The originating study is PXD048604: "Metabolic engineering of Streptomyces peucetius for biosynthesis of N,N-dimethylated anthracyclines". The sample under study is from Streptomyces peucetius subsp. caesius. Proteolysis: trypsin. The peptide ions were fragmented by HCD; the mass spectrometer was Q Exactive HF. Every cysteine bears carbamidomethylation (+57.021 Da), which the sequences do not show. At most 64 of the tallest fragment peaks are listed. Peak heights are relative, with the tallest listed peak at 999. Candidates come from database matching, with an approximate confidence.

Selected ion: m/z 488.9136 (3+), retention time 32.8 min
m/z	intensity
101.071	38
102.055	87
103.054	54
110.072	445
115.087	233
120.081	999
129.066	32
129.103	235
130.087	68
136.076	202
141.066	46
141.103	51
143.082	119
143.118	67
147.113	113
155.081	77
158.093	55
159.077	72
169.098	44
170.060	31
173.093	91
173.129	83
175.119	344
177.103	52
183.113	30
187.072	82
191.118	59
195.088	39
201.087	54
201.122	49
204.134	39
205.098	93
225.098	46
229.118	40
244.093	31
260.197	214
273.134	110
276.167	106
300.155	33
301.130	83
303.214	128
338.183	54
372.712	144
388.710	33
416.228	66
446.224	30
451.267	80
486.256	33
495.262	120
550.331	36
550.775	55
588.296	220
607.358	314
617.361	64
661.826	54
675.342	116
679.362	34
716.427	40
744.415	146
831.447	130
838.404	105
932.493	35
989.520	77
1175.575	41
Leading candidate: AAFGEGTSHGVLYR (high)
Modifications: none
Elemental formula: C65H97N19O20
Precursor error: +2.2 ppm
Cleavages seen: 11 of 13
Source protein: Serine/threonine protein kinase (OGH68_30570, A0ABY6IED4)
Residues whose order the peaks leave open: G4-E5
Marked peaks: imm E 102.055, imm H 110.072, a2 115.087, imm F 120.081, imm Y 136.076, GT-H2O internal 141.066, b2 143.082, y1-NH3 158.093, GT internal 159.077, y1 175.119, FG-CO internal 177.103, GE internal 187.072, HG internal 195.088, FG internal 205.098, SH internal 225.098, GEG internal 244.093, y2 338.183, y6²⁺ 372.712, y7²⁺ 416.228, y3 451.267, y9-H2O²⁺ 486.256, y9²⁺ 495.262, y4 550.331, y10-H2O²⁺ 550.775, y11²⁺ 588.296, y5 607.358, y12²⁺ 661.826, y6 744.415, y7 831.447, y8 932.493, y9 989.520, y11 1175.575